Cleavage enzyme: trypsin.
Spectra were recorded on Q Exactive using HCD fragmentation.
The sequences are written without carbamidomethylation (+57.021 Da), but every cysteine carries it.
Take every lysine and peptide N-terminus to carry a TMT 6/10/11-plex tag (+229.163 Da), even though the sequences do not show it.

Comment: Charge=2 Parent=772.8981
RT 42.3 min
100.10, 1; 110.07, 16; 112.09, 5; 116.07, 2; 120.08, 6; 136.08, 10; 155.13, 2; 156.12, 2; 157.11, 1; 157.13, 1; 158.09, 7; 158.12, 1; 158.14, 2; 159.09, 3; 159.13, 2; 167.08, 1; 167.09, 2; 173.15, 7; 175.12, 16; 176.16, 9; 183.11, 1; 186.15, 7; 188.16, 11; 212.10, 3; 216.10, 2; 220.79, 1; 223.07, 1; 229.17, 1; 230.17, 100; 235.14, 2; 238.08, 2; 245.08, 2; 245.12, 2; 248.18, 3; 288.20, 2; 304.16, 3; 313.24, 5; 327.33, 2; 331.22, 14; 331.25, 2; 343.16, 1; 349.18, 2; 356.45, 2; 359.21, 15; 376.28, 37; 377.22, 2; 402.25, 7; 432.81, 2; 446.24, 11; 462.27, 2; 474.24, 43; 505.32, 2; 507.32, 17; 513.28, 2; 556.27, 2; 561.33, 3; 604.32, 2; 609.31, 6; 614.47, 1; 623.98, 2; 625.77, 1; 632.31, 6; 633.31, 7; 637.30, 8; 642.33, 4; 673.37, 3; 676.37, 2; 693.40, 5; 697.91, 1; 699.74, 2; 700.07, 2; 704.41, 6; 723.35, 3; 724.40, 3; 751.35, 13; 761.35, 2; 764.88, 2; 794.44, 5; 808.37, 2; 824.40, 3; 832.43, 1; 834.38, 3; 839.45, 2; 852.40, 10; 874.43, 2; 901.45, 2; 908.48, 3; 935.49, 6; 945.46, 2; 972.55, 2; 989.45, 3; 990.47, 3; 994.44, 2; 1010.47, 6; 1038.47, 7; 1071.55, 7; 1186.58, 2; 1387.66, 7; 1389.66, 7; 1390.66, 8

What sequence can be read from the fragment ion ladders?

Neutral mass 1543.782 Da (precursor m/z 772.8981, 2+).

y series read C-terminus first; origin at water plus a proton (19.018):
y1 376.28: +357.26 = K(+229.16)
y2 507.32: +131.04 = M
y3 693.40: +186.08 = W
y4 794.44: +101.04 = T
y5 908.48: +114.04 = N
y6 1071.55: +163.07 = Y
y7 1186.58: +115.03 = D
Mass difference, last y ion to MH+: 358.21 = E with the terminal +229.16

Starting from a proton (1.007), the b series reads from the N-terminus:
b1 359.21: +358.20 = E with the terminal +229.16
b2 474.24: +115.03 = D
b3 637.30: +163.06 = Y
b4 751.35: +114.05 = N
b5 852.40: +101.05 = T
b6 1038.47: +186.07 = W
Final b -> MH+ less water: 488.31 = a gap that fits K(+229.16) + M (order open)

EDYNTWMK, calculated mass 1543.775 Da, is the peptide that was matched.

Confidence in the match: very high, 99%
Identified fragments:
* 376.28 = y1
* 507.32 = y2
* 693.40 = y3
* 794.44 = y4
* 908.48 = y5
* 1071.55 = y6
* 1186.58 = y7
* 359.21 = b1
* 474.24 = b2
* 637.30 = b3
* 751.35 = b4
* 852.40 = b5
* 1038.47 = b6
* 676.37 = y3-NH3
* 834.38 = b5-H2O
* 331.22 = a1
* 446.24 = a2
* 609.31 = a3
* 824.40 = a5
* 1010.47 = a6
* 136.08 = immonium Y
* 159.09 = immonium W
* 230.17 = tag ion